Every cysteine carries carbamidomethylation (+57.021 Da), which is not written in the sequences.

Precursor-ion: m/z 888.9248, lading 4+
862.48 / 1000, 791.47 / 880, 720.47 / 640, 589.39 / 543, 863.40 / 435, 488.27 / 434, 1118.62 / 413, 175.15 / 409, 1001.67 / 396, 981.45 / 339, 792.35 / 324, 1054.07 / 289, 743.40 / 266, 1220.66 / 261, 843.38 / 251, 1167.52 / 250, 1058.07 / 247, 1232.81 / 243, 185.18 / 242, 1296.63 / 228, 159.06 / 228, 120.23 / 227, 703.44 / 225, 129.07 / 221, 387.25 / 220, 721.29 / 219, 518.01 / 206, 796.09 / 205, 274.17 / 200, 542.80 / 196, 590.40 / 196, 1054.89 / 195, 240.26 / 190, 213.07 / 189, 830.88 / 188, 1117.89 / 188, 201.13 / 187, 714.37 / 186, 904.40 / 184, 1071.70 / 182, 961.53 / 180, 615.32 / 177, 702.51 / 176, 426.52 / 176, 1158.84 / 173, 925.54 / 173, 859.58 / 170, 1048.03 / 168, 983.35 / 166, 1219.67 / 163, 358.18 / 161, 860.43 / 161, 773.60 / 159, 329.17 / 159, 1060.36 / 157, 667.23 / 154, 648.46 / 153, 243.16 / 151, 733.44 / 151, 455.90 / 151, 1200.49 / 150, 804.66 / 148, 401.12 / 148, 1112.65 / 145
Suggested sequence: DEGDHLGEQFM(ox)QWFLKEQVEEVAAMTTLVR
Probability correct: 0.99
Precursor mass error: -0.0 ppm
Bonds covered: 15 of 29
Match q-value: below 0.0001
Protein: Ferritin BfrB (bfrB, A0R647)
Location: 115-144
What each peak is:
175.15 y1
274.17 y2
387.25 y3
488.27 y4
589.39 y5
720.47 y6
791.47 y7
862.48 y8
961.53 y9
1219.67 y11
667.23 b6
981.45 b9
925.54 b15++
1054.07 b17++
1117.89 b18++
1167.52 b19++
1296.63 b21++
703.44 y6-NH3
702.51 b12++ or y6-H2O
120.23 Imm-F
159.06 Imm-W
590.40 y5 isotope
721.29 y6 isotope
792.35 y7 isotope
863.40 y8 isotope

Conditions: Source organism: Mycolicibacterium smegmatis. Experimental condition: material: whole cells; medium: Middlebrook 7H9; time: mid-exponential phase (OD600 0.8); genotype: wild type. The sample was digested using trypsin. Which instrument? Orbitrap Fusion. Fragment m/z values are accurate only to about 0.5.